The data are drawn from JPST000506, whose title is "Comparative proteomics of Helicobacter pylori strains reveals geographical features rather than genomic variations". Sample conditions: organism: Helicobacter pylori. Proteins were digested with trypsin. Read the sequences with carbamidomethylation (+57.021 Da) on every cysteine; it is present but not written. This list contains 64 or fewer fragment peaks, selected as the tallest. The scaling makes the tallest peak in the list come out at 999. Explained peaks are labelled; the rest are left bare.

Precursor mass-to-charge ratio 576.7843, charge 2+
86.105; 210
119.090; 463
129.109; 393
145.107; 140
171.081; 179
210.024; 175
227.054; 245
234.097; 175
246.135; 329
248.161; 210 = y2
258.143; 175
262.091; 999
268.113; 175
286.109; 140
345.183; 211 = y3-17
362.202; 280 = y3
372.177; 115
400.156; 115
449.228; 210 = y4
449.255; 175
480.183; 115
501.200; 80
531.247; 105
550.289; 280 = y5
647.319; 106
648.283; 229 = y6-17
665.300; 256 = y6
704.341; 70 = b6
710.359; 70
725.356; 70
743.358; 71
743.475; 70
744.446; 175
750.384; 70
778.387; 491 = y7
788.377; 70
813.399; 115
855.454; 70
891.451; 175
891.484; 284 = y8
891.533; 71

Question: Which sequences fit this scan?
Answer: TCLLDTSNTK (secure, 99%)

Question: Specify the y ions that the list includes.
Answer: y2, y3, y4, y5, y6, y7 and y8.

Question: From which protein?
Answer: Adenine specific DNA methyltransferase (NCTC13094_01124, A0A377RZD7, Helicobacter pylori), residues 1770 to 1779 (not unique: other genes encoding it, 39).

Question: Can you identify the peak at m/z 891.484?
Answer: What appears at m/z 891.484 is y8, namely the last 8 residues (LLDTSNTK), charge 1+.